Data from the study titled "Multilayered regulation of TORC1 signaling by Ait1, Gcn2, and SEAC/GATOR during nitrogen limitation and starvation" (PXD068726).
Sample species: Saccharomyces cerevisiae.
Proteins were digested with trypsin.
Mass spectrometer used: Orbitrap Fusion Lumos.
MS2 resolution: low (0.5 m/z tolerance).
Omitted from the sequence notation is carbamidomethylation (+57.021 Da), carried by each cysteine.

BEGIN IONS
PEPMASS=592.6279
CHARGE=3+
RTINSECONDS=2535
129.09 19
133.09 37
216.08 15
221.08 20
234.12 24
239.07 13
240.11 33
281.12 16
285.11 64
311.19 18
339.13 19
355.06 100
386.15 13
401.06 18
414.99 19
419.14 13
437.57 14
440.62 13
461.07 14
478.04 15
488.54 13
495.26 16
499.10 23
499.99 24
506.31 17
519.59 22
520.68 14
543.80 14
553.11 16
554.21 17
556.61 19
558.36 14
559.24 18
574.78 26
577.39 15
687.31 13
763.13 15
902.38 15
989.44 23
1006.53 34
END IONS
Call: ASREDQTNSKPAAVSTN (90%)
Modifications: none | Matched intensity: 20% | Bonds covered: 5 of 16 | Protein match: Protein PET10 (PET10, P36139) | Protein's organism: Saccharomyces cerevisiae | Order not shown by the fragments: A1-Q6, T7-N8, K10-S15
Assigned peaks:
  133.09 y1
  234.12 y2
  437.57 y9^2+
  687.31 b6
  902.38 b8
  989.44 b9
  216.08 y2-18
  763.13 b15-18^2+
  559.24 b5 or b10^2+